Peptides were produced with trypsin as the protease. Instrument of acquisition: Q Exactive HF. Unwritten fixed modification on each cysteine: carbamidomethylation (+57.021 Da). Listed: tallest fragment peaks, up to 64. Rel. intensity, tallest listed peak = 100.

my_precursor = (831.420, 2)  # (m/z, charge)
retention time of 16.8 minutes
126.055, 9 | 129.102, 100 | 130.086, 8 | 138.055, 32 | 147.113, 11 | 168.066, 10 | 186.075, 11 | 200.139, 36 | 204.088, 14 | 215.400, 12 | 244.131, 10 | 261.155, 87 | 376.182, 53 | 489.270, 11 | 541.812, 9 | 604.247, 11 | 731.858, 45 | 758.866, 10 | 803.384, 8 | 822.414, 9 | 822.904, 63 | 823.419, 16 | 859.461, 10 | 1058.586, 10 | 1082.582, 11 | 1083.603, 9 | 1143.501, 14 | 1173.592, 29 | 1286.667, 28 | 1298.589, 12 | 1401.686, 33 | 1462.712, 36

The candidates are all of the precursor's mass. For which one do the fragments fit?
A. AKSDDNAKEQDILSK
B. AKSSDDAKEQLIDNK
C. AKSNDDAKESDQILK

B, sequence AKSSDDAKEQLIDNK.

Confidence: 0.99
Peak assignments: y1-H2O = 129.102, y1-NH3 = 130.086, y1 = 147.113, b2 = 200.139, y2-NH3 = 244.131, y2 = 261.155, y3 = 376.182, y4 = 489.270, b6 = 604.247, y13(2+) = 731.858, b8 = 803.384, precursor-H2O(2+) = 822.414, precursor-NH3(2+) = 822.904, y7 = 859.461, y9 = 1058.586, b11 = 1173.592, b12 = 1286.667, b13 = 1401.686, y13 = 1462.712